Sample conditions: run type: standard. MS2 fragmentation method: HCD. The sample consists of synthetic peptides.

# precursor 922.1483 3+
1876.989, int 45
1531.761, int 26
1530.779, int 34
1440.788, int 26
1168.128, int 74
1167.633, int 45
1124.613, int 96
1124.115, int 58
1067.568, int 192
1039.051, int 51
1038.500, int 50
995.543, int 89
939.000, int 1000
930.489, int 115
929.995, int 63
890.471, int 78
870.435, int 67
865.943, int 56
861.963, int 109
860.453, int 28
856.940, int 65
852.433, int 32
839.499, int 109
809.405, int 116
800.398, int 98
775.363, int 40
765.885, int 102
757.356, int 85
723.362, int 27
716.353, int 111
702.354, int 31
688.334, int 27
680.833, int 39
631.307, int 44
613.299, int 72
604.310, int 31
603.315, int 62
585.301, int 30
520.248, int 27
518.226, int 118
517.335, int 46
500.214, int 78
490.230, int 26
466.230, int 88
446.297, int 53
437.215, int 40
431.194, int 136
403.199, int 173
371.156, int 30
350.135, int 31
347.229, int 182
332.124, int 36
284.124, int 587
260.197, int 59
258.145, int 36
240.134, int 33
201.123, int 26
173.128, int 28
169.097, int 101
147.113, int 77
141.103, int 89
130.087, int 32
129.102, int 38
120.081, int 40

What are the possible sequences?
PADFSLGSLPGPGQTSGAREPPQAVSIK
Confidence: 0.99
Other contenders: none

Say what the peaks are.
120.081 = imm(F), 129.102 = y1-H2O, 130.087 = y1-NH3, 141.103 = a2, 147.113 = y1, 169.097 = b2, 173.128 = internal-SL-CO, 201.123 = internal-SL, 240.134 = internal-SLG-H2O, 258.145 = internal-SLG, 260.197 = y2, 284.124 = b3, 332.124 = internal-DFS-H2O, 347.229 = y3, 350.135 = internal-DFS, 403.199 = a4, 431.194 = b4, 437.215 = internal-PGPGQ, 446.297 = y4, 490.230 = a5, 500.214 = b5-H2O, 517.335 = y5, 518.226 = b5, 603.315 = a6, 613.299 = b6-H2O, 631.307 = b6, 688.334 = b7, 757.356 = b8-H2O, 775.363 = b8, 839.499 = y8, 861.963 = y17++, 870.435 = b9-H2O, 890.471 = y18++, 929.995 = y19-H2O++, 930.489 = y19-NH3++, 939.000 = y19++, 995.543 = y20++, 1039.051 = y21++, 1067.568 = y22++, 1124.115 = y23++, 1124.613 = y23++ isotope, 1167.633 = y24++, 1168.128 = y24++ isotope, 1440.788 = y14, 1876.989 = y19

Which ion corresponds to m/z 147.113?
The peak at m/z 147.113 comes from y1, that is, the last residue (K), charge 1+.

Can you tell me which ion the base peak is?
m/z 939.000 is labelled y19++, which refers to the last 19 residues (PGPGQTSGAREPPQAVSIK), charge 2+.